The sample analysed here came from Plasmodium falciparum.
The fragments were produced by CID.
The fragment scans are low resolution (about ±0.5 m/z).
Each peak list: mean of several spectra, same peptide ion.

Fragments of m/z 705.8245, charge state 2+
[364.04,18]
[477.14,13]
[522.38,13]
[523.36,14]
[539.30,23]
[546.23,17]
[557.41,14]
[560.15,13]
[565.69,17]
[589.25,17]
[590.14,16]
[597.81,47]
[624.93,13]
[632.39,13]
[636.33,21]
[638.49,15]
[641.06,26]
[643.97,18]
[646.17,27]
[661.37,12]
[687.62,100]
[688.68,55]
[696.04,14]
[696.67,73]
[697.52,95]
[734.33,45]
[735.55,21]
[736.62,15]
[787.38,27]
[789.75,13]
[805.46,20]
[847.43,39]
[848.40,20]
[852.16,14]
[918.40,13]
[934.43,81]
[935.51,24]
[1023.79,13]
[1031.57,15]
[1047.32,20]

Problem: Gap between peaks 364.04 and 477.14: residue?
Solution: Observed difference: 113.10. Matching residue: leucine or isoleucine (L/I). Residue mass: 113.08.

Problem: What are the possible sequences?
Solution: TDM[Oxidation]LSLQNEESK (confident, 99%)

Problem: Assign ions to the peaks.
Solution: b3 = 364.04 | b4 = 477.14 | b5-H2O = 546.23 | y5-NH3 = 589.25 | y10^2 = 597.81 | precursor-H2O^2 = 696.67 | y6 = 734.33 | b7-H2O = 787.38 | b7 = 805.46 | y7 = 847.43 | y7 isotope = 848.40 | y8 = 934.43 | y8 isotope = 935.51

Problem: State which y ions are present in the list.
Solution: y6, y7, y8 and y10.

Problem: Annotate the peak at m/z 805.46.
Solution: m/z 805.46, ion b7, the first 7 residues (TDMLSLQ), charge 1+.

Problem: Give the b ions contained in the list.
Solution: b3, b4 and b7.